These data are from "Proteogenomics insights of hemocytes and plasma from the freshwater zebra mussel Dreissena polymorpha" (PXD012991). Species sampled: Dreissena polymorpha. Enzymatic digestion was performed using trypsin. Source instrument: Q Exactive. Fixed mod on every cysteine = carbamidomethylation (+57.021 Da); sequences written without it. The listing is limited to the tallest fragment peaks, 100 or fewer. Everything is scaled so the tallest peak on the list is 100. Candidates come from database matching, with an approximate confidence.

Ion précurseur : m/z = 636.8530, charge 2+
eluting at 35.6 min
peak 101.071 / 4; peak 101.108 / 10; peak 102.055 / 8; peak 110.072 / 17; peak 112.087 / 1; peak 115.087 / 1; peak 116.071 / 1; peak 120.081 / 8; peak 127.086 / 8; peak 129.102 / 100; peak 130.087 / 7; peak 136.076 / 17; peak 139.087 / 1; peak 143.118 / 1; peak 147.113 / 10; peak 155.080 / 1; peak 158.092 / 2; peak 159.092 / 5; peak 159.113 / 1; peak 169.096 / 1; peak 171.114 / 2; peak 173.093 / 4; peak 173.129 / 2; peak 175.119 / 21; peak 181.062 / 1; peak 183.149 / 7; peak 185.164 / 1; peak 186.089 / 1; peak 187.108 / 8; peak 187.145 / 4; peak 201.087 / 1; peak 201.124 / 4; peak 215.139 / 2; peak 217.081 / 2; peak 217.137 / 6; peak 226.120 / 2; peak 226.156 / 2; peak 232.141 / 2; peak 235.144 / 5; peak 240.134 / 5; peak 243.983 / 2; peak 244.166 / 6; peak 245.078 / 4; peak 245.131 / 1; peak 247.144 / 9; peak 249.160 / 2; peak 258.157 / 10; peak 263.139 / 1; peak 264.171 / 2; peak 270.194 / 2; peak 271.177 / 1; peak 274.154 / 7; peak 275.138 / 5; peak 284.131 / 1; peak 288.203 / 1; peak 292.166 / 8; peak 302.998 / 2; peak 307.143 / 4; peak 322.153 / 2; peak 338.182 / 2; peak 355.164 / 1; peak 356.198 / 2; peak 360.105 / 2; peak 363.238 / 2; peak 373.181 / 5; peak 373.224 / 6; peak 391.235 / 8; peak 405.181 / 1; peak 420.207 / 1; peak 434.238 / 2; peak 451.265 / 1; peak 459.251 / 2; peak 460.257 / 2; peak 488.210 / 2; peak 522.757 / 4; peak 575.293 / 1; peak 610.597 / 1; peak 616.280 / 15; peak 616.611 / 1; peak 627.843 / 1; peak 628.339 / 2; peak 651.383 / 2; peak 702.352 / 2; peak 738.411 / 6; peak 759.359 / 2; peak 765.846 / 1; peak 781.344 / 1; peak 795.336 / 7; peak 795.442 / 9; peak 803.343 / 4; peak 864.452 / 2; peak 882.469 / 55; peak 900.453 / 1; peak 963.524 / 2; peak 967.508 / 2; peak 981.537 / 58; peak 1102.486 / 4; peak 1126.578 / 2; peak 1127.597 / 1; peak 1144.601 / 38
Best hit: KYVSGSSLYIR
Chance of being right: 0.99
Other contenders: -
Molecular formula: C58H93N15O17
Calculated monoisotopic mass: 1271.6874 Da
Mass error: +3.2 ppm
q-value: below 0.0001
Neutral mass: 1271.691 Da
Order not shown by the fragments: S7-L8
Peak identities: 175.119 y1, 288.203 y2, 451.265 y3, 651.383 y5, 738.411 y6, 795.442 y7, 882.469 y8, 981.537 y9, 1144.601 y10, 292.166 b2, 391.235 b3, 158.092 y1-17, 270.194 y2-18, 271.177 y2-17, 434.238 y3-17, 864.452 y8-18, 963.524 y9-18, 274.154 b2-18, 275.138 b2-17, 373.224 b3-18, 460.257 b4-18, 101.108 a1, 264.171 a2, 363.238 a3, 627.843 precursor-18(2+), 628.339 precursor-17(2+), 159.113 int VS-28, 169.096 int VS-18, 173.129 int SL-28, 187.108 int VS, 201.124 int SL, 235.144 int YV-28, 263.139 int YV, 112.087 imm(R-17), 136.076 imm(Y)